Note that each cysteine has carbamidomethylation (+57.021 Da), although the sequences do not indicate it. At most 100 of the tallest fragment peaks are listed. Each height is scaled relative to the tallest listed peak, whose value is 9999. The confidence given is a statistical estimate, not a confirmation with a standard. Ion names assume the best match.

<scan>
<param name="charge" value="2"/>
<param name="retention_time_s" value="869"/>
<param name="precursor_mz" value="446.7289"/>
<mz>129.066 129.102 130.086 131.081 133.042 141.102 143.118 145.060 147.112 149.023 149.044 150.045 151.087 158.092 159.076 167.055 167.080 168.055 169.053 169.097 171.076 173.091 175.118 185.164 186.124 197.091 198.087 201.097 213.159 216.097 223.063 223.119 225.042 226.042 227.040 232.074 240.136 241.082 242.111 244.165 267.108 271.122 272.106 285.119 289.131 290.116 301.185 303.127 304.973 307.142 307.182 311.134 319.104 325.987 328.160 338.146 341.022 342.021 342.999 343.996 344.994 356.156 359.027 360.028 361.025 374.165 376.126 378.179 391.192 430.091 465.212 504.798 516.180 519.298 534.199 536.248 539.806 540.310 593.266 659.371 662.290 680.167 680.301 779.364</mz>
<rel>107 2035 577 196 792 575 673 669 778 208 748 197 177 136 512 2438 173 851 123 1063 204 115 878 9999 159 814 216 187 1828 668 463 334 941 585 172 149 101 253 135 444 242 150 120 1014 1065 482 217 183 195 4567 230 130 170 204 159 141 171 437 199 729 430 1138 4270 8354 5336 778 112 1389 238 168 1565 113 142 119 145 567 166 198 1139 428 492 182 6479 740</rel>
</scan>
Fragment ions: 185.164 a2, 680.301 y7, 307.142 y2, 129.102 y1-H2O, 213.159 b2, 465.212 y4, 378.179 y3, 593.266 y6, 289.131 y2-H2O, 133.042 C(cam) immonium, 147.112 y1, 779.364 y8, 216.097 internal SGA, 130.086 y1-NH3, 536.248 y5, 662.290 y7-H2O, 290.116 y2-NH3, 198.087 internal SGA-H2O, 303.127 internal SGAS, 319.104 internal SAC
Interpretation: LVSGASACK (high)
Elemental formula: C36H65N11O13S | Monoisotopic mass: 891.4484 Da | Intensity explained: 46% | Bond coverage: 8 of 8 | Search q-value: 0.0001 | Source protein: Protein Hook homolog 1 (Hook1, Q8BIL5) | Position in protein: 685-693 | Protein's organism: Mus musculus | Observed mass: 891.443 Da | Order not shown by the fragments: none

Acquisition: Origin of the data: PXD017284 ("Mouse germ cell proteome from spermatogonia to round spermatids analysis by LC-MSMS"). Derived from Mus musculus. Experimental condition: material: male germ cells; fraction: fraction 3. Proteins were cut into peptides with trypsin. Fragmentation by HCD; spectra measured on Q Exactive HF.